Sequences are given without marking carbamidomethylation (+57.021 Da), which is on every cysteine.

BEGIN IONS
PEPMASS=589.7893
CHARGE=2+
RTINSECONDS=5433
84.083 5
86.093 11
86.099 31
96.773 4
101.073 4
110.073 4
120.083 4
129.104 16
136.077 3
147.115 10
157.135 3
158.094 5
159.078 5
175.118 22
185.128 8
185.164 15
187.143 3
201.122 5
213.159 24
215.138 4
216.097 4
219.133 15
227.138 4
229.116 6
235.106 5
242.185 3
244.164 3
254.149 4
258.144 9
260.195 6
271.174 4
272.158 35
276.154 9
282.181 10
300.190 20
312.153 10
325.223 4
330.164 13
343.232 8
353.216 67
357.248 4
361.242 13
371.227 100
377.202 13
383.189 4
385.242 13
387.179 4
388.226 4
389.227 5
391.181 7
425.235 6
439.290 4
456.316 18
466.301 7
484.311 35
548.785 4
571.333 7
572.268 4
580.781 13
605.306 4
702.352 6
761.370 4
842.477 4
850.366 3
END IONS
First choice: no peptide assigned
Observed mass: 1177.564 Da

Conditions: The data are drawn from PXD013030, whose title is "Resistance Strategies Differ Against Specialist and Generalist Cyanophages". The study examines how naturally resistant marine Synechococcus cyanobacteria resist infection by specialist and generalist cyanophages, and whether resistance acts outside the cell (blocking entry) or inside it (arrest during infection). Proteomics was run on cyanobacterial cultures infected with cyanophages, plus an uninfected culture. Recorded for this sample: organism: Synechococcus; treatment: cyanophage infection. Protease: trypsin. Spectra from Q Exactive, fragmentation method HCD.